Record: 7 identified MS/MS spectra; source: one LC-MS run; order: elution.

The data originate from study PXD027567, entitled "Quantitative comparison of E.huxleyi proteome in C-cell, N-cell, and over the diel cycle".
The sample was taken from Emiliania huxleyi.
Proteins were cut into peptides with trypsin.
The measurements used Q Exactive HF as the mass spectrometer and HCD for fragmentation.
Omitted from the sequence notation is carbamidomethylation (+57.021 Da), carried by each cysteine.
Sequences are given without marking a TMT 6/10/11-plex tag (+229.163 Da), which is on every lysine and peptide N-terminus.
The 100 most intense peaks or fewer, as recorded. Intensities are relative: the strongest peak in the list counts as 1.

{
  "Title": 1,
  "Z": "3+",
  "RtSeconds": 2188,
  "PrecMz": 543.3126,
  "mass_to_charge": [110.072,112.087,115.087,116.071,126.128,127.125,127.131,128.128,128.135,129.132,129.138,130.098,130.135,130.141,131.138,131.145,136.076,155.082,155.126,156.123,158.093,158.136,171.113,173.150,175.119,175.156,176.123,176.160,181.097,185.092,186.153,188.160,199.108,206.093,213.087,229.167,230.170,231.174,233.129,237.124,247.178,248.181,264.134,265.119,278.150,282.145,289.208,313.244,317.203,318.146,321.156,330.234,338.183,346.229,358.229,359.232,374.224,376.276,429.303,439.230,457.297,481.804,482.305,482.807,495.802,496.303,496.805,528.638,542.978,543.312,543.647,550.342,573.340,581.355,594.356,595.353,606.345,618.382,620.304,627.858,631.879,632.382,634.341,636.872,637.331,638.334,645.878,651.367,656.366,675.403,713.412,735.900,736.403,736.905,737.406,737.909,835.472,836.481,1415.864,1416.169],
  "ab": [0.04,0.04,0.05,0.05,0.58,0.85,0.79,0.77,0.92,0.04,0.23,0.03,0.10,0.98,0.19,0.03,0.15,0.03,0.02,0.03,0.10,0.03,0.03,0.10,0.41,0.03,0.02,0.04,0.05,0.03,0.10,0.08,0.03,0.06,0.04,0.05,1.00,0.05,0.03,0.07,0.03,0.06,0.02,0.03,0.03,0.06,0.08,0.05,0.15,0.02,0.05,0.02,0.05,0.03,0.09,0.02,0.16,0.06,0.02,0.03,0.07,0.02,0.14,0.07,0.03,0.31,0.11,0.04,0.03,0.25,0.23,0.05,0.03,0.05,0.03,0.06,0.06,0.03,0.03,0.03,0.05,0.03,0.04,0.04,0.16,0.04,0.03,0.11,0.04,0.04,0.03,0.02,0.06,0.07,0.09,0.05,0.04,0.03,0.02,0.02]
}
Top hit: SGPYKPTTYR [very strong]
Calculated mass: 1626.9135 Da
Peaks accounted for:
* 230.170 = tag ion
* 130.141 = reporter
* 128.135 = reporter
* 127.125 = reporter
* 127.131 = reporter
* 128.128 = reporter
* 126.128 = reporter
* 175.119 = y1
* 496.303 = b5²⁺
* 543.312 = precursor³⁺
* 129.138 = reporter
* 543.647 = precursor³⁺+i
* 131.138 = reporter
* 637.331 = y5
* 374.224 = b2
* 136.076 = imm. Y
* 317.203 = b1
* 496.805 = b5²⁺+i
* 130.135 = reporter
* 158.093 = y1-NH3
* 289.208 = a1
* 606.345 = a4
* 595.353 = b7²⁺
* 321.156 = y2-NH3
* 231.174 = tag ion+i
* 338.183 = y2
* 129.132 = reporter
* 638.334 = y5+i
* 634.341 = b4
* 636.872 = b8-H2O²⁺
* 112.087 = imm. R-NH3
* 675.403 = internal-GPYK
* 656.366 = y9²⁺
* 645.878 = b8²⁺
* 131.145 = reporter
* 627.858 = y8²⁺
* 618.382 = internal-PYK
* 346.229 = a2
* 439.230 = y3
* 620.304 = y5-NH3
* 318.146 = internal-GPY
* 176.123 = y1+i

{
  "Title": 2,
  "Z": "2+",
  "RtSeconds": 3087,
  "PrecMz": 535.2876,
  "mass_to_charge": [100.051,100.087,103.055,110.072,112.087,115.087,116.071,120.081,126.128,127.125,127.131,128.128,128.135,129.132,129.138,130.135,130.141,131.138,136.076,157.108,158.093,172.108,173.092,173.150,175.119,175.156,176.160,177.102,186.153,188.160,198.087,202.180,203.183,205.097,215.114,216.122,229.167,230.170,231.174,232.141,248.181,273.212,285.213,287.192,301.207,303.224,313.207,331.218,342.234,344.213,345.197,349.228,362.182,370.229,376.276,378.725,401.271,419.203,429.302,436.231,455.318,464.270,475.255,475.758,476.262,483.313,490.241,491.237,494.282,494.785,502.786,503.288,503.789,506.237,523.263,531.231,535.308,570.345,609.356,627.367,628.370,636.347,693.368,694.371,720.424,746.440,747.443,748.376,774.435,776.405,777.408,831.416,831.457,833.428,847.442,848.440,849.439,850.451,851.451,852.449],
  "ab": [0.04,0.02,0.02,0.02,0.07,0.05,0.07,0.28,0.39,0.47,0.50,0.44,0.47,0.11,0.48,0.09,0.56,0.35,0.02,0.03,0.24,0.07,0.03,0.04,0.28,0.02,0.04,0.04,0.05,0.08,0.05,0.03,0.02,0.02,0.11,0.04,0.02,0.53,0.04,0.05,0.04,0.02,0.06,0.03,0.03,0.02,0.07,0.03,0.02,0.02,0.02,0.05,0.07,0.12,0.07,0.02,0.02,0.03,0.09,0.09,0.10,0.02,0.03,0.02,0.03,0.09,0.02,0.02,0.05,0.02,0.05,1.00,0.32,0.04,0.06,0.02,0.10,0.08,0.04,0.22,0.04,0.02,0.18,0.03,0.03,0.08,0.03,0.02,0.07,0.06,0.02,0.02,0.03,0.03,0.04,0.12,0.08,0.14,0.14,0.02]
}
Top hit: M[+15.9949]GISGFGR [very strong]
Calculated mass: 1068.5589 Da
Species: Emiliania huxleyi
Peaks accounted for:
* 503.288 = precursor-CH4SO²⁺
* 130.141 = reporter
* 230.170 = tag ion
* 127.131 = reporter
* 129.138 = reporter
* 127.125 = reporter
* 128.135 = reporter
* 128.128 = reporter
* 126.128 = reporter
* 131.138 = reporter
* 503.789 = precursor-CH4SO²⁺+i
* 175.119 = y1
* 120.081 = imm. F
* 158.093 = y1-NH3
* 627.367 = b5-CH4SO
* 693.368 = y7
* 370.229 = b2-CH4SO
* 215.114 = y2-NH3
* 129.132 = reporter
* 130.135 = reporter
* 483.313 = b3-CH4SO
* 436.231 = y4
* 570.345 = b4-CH4SO
* 774.435 = b6-CH4SO
* 112.087 = imm. R-NH3
* 362.182 = y3-NH3
* 523.263 = y5
* 232.141 = y2
* 628.370 = b5-CH4SO+i
* 506.237 = y5-NH3
* 231.174 = tag ion+i
* 831.457 = b7-CH4SO
* 419.203 = y4-NH3
* 157.108 = y1-H2O
* 694.371 = y7+i
* 636.347 = y6

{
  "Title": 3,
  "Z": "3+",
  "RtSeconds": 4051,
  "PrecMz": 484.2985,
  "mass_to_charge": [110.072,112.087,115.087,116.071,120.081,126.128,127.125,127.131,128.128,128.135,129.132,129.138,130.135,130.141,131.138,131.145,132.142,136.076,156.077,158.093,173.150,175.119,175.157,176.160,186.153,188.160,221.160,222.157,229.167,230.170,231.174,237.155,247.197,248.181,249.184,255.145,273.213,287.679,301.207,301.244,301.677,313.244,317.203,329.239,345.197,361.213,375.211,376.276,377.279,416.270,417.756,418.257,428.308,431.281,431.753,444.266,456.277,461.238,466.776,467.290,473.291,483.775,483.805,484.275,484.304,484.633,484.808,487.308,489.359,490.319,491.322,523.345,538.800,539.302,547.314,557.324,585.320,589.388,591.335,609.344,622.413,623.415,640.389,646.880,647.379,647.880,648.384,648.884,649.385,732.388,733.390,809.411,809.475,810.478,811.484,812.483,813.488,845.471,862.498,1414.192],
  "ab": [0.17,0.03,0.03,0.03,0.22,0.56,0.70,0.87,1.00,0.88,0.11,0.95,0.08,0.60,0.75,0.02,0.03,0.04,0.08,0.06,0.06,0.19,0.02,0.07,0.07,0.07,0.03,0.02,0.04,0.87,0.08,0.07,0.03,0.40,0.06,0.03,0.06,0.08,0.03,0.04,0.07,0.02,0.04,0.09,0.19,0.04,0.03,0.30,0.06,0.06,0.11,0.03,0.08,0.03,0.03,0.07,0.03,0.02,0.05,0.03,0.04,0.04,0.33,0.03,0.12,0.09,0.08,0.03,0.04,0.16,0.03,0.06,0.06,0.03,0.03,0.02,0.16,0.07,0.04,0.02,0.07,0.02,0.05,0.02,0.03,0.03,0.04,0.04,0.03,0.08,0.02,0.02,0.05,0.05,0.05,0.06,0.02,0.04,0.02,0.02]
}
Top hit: SREFLVNK [very strong]
Calculated mass: 1449.8709 Da
Peaks accounted for:
* 128.128 = reporter
* 129.138 = reporter
* 128.135 = reporter
* 230.170 = tag ion
* 127.131 = reporter
* 131.138 = reporter
* 127.125 = reporter
* 130.141 = reporter
* 126.128 = reporter
* 376.276 = y1
* 120.081 = imm. F
* 490.319 = y2
* 585.320 = b3-NH3
* 129.132 = reporter
* 130.135 = reporter
* 231.174 = tag ion+i
* 732.388 = b4-NH3
* 237.155 = b2²⁺
* 301.677 = b3²⁺
* 589.388 = y3
* 377.279 = y1+i
* 473.291 = y2-NH3
* 845.471 = b5-NH3
* 317.203 = b1
* 456.277 = b2-NH3
* 431.753 = b5²⁺
* 112.087 = imm. R-NH3
* 375.211 = b4²⁺
* 132.142 = reporter+i
* 491.322 = y2+i
* 131.145 = reporter
* 733.390 = b4-NH3+i
* 862.498 = b5

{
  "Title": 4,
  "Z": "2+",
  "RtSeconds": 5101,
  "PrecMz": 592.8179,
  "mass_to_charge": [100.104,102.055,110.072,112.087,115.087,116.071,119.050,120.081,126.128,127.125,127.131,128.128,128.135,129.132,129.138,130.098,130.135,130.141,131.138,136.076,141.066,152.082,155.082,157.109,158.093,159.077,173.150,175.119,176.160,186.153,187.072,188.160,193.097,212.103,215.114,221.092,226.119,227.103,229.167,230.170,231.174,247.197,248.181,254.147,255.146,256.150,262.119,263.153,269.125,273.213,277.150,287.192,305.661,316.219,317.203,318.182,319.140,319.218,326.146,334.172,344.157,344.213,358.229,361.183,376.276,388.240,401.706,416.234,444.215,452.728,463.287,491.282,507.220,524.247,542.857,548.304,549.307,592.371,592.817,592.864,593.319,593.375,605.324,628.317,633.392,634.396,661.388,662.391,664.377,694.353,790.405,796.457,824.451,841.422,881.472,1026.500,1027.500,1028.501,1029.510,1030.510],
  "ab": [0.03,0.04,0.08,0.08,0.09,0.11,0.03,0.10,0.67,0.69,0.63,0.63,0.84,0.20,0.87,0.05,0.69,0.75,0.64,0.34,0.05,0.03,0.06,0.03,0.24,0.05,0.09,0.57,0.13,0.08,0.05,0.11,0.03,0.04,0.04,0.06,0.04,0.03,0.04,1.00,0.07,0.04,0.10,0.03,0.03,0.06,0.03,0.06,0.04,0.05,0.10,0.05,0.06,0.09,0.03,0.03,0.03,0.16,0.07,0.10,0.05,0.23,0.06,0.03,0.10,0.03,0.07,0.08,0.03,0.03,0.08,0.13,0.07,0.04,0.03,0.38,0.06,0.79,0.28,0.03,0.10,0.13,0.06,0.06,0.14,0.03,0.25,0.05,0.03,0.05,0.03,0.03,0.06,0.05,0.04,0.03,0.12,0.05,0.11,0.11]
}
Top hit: NFGLYGER [very strong]
Calculated mass: 1183.6189 Da
Peaks accounted for:
* 230.170 = tag ion
* 129.138 = reporter
* 128.135 = reporter
* 130.141 = reporter
* 127.125 = reporter
* 130.135 = reporter
* 126.128 = reporter
* 131.138 = reporter
* 127.131 = reporter
* 128.128 = reporter
* 175.119 = y1
* 548.304 = b3
* 136.076 = imm. Y
* 592.817 = precursor²⁺
* 661.388 = b4
* 158.093 = y1-NH3
* 344.213 = b1
* 129.132 = reporter
* 633.392 = a4
* 491.282 = b2
* 120.081 = imm. F
* 593.319 = precursor²⁺+i
* 316.219 = a1
* 463.287 = a2
* 112.087 = imm. R-NH3
* 231.174 = tag ion+i
* 507.220 = y4-NH3
* 549.307 = b3+i
* 824.451 = b5
* 344.157 = y3-NH3
* 662.391 = b4+i
* 694.353 = y6
* 841.422 = y7
* 881.472 = b6
* 102.055 = imm. E
* 524.247 = y4
* 634.396 = a4+i
* 318.182 = internal-FGL
* 157.109 = y1-H2O
* 361.183 = y3
* 796.457 = a5

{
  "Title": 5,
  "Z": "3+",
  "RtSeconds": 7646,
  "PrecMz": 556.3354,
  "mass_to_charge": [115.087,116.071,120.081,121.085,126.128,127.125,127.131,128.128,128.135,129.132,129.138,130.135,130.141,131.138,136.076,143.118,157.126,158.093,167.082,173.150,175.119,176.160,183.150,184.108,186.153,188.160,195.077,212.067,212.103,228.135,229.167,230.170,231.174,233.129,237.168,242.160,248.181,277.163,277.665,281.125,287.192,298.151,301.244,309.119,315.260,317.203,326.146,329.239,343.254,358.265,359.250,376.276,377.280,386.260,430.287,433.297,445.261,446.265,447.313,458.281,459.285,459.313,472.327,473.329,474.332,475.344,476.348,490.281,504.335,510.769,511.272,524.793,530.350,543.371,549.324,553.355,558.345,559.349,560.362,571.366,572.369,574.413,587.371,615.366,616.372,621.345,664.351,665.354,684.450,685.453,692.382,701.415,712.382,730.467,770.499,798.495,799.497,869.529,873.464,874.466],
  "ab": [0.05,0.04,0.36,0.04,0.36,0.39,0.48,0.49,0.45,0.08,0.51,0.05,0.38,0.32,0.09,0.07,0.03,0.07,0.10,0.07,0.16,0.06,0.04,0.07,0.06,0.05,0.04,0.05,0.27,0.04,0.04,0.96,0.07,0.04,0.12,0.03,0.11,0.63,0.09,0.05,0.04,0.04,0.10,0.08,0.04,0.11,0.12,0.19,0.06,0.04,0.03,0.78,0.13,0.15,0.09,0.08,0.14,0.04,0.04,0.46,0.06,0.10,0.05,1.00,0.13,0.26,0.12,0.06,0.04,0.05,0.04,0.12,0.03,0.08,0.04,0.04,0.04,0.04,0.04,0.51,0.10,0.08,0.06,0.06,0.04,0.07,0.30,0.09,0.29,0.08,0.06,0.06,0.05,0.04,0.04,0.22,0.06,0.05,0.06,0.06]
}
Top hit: VELLNAPNNPK [very strong]
Calculated mass: 1665.9820 Da
Peaks accounted for:
* 473.329 = y2
* 230.170 = tag ion
* 376.276 = y1
* 129.138 = reporter
* 571.366 = b3
* 128.128 = reporter
* 127.131 = reporter
* 458.281 = b2
* 128.135 = reporter
* 127.125 = reporter
* 130.141 = reporter
* 126.128 = reporter
* 131.138 = reporter
* 684.450 = b4
* 798.495 = b5
* 329.239 = b1
* 474.332 = y2+i
* 377.280 = y1+i
* 326.146 = internal-PNN
* 237.168 = y2²⁺
* 572.369 = b3+i
* 301.244 = a1
* 430.287 = a2
* 685.453 = b4+i
* 543.371 = a3
* 129.132 = reporter
* 231.174 = tag ion+i
* 587.371 = y3
* 459.285 = b2+i
* 799.497 = b5+i
* 701.415 = y4
* 130.135 = reporter
* 869.529 = b6
* 770.499 = a5
* 553.355 = b3-H2O
* 358.265 = y1-H2O
* 359.250 = y1-NH3

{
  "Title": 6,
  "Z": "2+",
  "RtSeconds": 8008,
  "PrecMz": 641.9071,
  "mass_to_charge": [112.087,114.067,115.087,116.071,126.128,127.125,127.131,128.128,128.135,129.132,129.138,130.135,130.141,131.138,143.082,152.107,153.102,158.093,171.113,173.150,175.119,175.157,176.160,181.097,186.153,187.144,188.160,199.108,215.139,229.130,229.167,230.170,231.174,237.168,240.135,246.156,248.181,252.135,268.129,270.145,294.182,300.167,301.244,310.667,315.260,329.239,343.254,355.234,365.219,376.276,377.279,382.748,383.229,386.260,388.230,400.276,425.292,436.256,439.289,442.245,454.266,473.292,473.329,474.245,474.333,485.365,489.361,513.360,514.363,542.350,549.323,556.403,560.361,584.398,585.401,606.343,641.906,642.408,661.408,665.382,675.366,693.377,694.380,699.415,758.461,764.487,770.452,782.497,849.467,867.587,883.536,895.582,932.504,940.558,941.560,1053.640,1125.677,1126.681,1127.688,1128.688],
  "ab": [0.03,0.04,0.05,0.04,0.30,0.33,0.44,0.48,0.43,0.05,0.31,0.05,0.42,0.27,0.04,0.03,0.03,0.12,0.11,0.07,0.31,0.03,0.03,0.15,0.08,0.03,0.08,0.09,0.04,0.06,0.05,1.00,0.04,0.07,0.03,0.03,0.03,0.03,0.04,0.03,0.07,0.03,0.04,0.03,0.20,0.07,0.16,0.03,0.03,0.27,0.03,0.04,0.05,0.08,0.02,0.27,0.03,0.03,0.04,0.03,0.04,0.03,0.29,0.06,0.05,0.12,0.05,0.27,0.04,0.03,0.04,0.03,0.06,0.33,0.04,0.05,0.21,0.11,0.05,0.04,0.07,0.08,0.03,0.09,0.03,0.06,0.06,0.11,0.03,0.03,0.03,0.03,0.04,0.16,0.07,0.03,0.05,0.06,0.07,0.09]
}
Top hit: LGLAPTIAAAR [very strong]
Calculated mass: 1281.7972 Da
Species: Emiliania huxleyi
Peaks accounted for:
* 230.170 = tag ion
* 128.128 = reporter
* 127.131 = reporter
* 128.135 = reporter
* 130.141 = reporter
* 584.398 = b4
* 127.125 = reporter
* 175.119 = y1
* 129.138 = reporter
* 126.128 = reporter
* 131.138 = reporter
* 513.360 = b3
* 400.276 = b2
* 641.906 = precursor²⁺
* 315.260 = a1
* 940.558 = y10
* 343.254 = b1
* 485.365 = a3
* 158.093 = y1-NH3
* 782.497 = b6
* 642.408 = precursor²⁺+i
* 699.415 = y7
* 941.560 = y10+i
* 764.487 = b6-H2O
* 229.130 = y2-NH3
* 770.452 = y8
* 383.229 = internal-LAPT
* 130.135 = reporter
* 129.132 = reporter
* 585.401 = b4+i
* 231.174 = tag ion+i
* 454.266 = internal-PTIAA
* 514.363 = b3+i
* 556.403 = a4
* 883.536 = y9
* 252.135 = internal-APT-H2O
* 300.167 = y3-NH3
* 270.145 = internal-APT
* 895.582 = b7
* 246.156 = y2
* 112.087 = imm. R-NH3
* 867.587 = a7
* 388.230 = y4

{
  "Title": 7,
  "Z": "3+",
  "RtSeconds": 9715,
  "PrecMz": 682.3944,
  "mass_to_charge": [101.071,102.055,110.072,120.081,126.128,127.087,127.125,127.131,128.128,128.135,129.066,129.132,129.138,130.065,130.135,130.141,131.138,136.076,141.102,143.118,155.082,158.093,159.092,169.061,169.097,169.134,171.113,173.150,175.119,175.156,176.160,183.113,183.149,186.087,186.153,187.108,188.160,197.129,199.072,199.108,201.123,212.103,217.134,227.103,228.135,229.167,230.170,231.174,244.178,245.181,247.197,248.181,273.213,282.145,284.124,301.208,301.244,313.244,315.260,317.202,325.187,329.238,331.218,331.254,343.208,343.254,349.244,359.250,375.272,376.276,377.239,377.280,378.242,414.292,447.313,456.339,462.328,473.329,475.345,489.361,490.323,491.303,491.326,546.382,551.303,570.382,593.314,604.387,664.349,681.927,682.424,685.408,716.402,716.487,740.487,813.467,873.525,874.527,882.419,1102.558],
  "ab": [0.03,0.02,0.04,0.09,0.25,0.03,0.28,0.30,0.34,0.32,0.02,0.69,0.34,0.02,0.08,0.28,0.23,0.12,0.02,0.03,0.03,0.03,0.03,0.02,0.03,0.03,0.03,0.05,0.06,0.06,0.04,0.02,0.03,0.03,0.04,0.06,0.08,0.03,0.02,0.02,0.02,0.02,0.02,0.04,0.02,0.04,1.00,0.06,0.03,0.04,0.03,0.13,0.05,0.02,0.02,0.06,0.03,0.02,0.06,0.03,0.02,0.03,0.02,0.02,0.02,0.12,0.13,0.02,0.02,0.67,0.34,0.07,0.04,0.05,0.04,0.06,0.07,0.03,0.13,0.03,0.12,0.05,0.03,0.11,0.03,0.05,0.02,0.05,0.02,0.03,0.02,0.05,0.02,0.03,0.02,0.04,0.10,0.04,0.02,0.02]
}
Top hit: LLNDQSSDVQGLAVK [very strong]
Calculated mass: 2044.1570 Da
Peaks accounted for:
* 230.170 = tag ion
* 129.132 = reporter
* 376.276 = y1
* 129.138 = reporter
* 128.128 = reporter
* 128.135 = reporter
* 127.131 = reporter
* 130.141 = reporter
* 127.125 = reporter
* 126.128 = reporter
* 131.138 = reporter
* 475.345 = y2
* 343.254 = b1
* 546.382 = y3
* 130.135 = reporter
* 377.280 = y1+i
* 315.260 = a1
* 231.174 = tag ion+i
* 456.339 = b2
* 685.408 = b4
* 570.382 = b3
* 813.467 = b5
* 716.487 = y5
* 101.071 = imm. Q
* 1102.558 = b8
* 359.250 = y1-NH3